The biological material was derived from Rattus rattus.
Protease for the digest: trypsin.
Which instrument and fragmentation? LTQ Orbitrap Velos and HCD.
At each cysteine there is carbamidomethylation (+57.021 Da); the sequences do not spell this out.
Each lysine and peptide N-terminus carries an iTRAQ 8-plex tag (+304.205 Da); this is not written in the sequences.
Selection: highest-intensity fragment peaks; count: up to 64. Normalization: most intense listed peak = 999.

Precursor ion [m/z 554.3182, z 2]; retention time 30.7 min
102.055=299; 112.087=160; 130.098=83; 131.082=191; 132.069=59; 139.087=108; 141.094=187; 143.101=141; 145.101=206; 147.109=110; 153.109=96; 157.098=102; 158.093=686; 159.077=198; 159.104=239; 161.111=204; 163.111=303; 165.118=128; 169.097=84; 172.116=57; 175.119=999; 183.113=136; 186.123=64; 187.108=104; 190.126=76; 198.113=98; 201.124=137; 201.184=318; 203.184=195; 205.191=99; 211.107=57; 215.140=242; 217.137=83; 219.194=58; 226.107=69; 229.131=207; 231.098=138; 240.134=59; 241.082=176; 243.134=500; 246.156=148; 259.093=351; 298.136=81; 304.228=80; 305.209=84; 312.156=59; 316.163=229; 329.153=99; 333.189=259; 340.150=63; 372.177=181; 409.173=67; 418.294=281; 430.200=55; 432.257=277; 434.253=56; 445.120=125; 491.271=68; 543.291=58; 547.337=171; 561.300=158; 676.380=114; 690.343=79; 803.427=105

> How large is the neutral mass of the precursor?
Neutral mass = 2 × (m/z − 1.00728) = 1106.622 Da.

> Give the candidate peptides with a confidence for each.
IEEVSAR
Match probability: 98%
Could also be: n/a

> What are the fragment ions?
175.119 (y1), 246.156 (y2), 333.189 (y3), 432.257 (y4), 561.300 (y5), 690.343 (y6), 418.294 (b1), 547.337 (b2), 676.380 (b3), 158.093 (y1-NH3), 229.131 (y2-NH3), 316.163 (y3-NH3), 543.291 (y5-H2O), 102.055 (immonium E), 112.087 (immonium R-NH3), 305.209 (whole tag)

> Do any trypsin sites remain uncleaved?
No, none.

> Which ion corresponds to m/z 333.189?
m/z 333.189 = y3; the last 3 residues (SAR), charge 1+.